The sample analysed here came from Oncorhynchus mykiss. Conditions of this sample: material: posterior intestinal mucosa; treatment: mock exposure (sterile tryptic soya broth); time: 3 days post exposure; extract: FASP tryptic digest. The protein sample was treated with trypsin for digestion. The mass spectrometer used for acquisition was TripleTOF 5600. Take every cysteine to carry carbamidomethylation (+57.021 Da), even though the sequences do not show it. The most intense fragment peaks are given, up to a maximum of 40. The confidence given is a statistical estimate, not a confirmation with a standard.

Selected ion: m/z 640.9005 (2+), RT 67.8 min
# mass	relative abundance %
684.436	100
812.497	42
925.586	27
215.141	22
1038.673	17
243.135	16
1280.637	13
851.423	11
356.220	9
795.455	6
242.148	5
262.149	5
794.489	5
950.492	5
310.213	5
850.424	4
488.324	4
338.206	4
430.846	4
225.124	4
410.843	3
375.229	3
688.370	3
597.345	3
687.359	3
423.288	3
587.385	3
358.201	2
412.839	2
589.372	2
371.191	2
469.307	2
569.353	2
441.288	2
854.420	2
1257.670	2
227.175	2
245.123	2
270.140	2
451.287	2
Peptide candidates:
- ELLLQPVIISR, probability 99%
PTMs: none
Share of listed intensity explained: 78%
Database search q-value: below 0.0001
Residues the ladder does not order: E1-L2, S10-R11
Annotated peaks: 215.141 = a2, 225.124 = b2-18, 227.175 = internal LL, 242.148 = internal LQ, 243.135 = b2, 245.123 = y2-17, 262.149 = y2, 310.213 = internal PVI, 338.206 = b3-18, 356.220 = b3, 375.229 = y3, 451.287 = b4-18, 469.307 = b4, 488.324 = y4, 587.385 = y5, 684.436 = y6, 794.489 = y7-18, 812.497 = y7, 925.586 = y8, 1038.673 = y9